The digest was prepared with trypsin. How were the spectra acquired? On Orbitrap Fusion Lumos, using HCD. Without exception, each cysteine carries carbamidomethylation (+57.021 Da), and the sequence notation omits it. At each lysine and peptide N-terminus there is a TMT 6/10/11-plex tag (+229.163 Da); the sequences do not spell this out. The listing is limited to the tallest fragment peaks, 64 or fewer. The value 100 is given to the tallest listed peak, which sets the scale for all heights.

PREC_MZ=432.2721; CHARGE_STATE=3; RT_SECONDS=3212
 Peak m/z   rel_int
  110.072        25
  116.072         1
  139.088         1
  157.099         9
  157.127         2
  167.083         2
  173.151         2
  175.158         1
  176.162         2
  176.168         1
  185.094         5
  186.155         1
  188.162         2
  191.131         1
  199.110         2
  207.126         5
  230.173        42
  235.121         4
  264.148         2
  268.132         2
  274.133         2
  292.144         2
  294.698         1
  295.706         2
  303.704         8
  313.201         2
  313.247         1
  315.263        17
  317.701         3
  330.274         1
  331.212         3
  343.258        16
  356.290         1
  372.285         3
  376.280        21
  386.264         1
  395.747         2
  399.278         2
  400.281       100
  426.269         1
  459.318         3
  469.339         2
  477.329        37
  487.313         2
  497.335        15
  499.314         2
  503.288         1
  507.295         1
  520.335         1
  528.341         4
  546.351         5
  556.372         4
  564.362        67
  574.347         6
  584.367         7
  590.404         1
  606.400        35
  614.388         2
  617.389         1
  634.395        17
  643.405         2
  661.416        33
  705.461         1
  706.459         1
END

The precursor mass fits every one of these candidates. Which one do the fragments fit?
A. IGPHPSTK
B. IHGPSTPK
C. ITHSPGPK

(A)

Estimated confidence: 0.99
Fragment ions: 400.281 b2, 564.362 y3, 230.173 tag ion, 477.329 y2, 606.400 a4, 661.416 y4, 110.072 Imm-H, 376.280 y1, 315.263 a1, 634.395 b4, 343.258 b1, 497.335 b3, 157.099 internal-PS-CO, 207.126 internal-PH-CO, 185.094 internal-PS, 546.351 y3-H2O, 235.121 internal-PH, 317.701 b4++, 459.318 y2-H2O, 372.285 a2, 331.212 y4++, 469.339 a3, 167.083 internal-PS-H2O, 643.405 y4-H2O, 292.144 internal-GPH, 426.269 precursor-H2O+++